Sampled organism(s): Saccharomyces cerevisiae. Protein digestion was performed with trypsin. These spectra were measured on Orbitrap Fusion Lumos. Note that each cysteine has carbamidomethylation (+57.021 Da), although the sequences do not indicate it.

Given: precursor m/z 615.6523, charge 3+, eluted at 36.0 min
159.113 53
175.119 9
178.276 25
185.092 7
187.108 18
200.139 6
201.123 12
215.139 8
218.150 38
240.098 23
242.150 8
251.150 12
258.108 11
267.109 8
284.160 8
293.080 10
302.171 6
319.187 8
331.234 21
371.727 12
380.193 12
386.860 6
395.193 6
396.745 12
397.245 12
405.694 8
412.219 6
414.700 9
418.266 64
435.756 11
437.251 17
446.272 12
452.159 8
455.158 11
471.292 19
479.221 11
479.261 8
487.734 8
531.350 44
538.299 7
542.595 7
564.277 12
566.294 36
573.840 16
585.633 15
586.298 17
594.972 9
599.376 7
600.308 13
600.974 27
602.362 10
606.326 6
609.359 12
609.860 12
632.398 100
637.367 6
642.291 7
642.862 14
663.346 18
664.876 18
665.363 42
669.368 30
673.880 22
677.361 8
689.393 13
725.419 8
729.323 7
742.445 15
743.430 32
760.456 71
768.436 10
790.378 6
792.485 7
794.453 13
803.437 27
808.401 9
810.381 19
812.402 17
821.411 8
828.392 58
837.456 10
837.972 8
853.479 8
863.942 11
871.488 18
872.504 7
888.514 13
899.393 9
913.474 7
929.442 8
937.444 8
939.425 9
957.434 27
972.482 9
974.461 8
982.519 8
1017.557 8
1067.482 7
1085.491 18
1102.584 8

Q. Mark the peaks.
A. 218.150 y2, 331.234 y3, 418.266 y4, 531.350 y5, 632.398 y6, 760.456 y7, 888.514 y8, 1017.557 y9, 187.108 b2, 437.251 b4, 566.294 b5, 665.363 b6, 828.392 b7, 414.700 b7^2, 957.434 b8, 479.221 b8^2, 1085.491 b9, 200.139 y2-18, 201.123 y2-17, 742.445 y7-18, 743.430 y7-17, 371.727 y7-18^2, 871.488 y8-17, 435.756 y8-18^2, 821.411 y14-17^2, 810.381 b7-18, 405.694 b7-18^2, 939.425 b8-18, 1067.482 b9-18, 159.113 a2, 538.299 a5, 637.367 a6, 929.442 a8, 215.139 int(TI), 240.098 int(EQ-18), 251.150 int(LH), 258.108 int(EQ), 267.109 int(HE), 284.160 int(TIS-18), 293.080 int(M[Dioxidation]E), 302.171 int(TIS), 380.193 int(LHE), 479.261 int(VLHE)

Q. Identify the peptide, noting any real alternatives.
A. SVLHEVM[Dioxidation]EQQTISIAK (prob. 0.90)

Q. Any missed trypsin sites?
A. There are none.